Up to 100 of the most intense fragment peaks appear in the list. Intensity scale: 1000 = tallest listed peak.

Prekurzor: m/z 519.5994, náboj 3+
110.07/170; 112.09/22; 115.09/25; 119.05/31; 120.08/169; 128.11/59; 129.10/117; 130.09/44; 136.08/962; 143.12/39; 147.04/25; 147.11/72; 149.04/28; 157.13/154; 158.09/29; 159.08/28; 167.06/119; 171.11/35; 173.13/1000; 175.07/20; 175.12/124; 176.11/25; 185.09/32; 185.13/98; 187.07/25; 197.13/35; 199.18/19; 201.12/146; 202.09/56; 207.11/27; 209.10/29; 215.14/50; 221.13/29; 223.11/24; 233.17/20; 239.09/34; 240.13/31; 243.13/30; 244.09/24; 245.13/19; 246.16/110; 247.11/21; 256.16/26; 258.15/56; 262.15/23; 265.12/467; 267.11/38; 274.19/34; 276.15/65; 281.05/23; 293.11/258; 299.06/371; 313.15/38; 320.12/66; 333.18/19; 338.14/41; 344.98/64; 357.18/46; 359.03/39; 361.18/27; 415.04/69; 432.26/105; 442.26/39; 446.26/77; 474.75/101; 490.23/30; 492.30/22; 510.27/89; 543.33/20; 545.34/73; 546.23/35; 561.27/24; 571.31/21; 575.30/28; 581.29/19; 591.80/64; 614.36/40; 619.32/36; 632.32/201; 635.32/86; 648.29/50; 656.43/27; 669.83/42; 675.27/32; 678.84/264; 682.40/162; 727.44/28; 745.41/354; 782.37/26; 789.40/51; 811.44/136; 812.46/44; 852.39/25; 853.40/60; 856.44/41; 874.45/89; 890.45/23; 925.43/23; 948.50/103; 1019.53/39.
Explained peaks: 175.12 [y1] | 262.15 [y2] | 432.26 [y4] | 545.34 [y5] | 682.40 [y6] | 811.44 [y7] | 948.50 [y8] | 474.75 [y8++] | 1019.53 [y9] | 510.27 [y9++] | 591.80 [y10++] | 635.32 [y11++] | 678.84 [y12++] | 201.12 [b2] | 158.09 [y1-NH3] | 245.13 [y2-NH3] | 669.83 [y12-H2O++] | 357.18 [b4-H2O] | 173.13 [a2] | 143.12 [int(LG-CO)] | 171.11 [int(LG)] | 175.07 [int(SS)] | 209.10 [int(AH)] | 240.13 [int(GLS-H2O)] | 258.15 [int(GLS)] | 267.11 [int(HE)] | 320.12 [int(SSY-H2O)] | 338.14 [int(SSY)] | 110.07 [H immonium] | 112.09 [R-NH3 immonium] | 136.08 [Y immonium]
Ranking:
* SISSYAHEHLGLSR (0.99)
Chemical formula: C67H105N21O22 | Precursor error: +1.3 ppm | Share of listed intensity explained: 48% | Cleavages seen: 11 of 13 | Precursor neutral mass: 1555.776 Da

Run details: Source organism: Myxococcus xanthus DK 1622. The sample: strain: DK1622 derivative. Proteins were subjected to digestion with trypsin. The mass spectrometer was Q Exactive.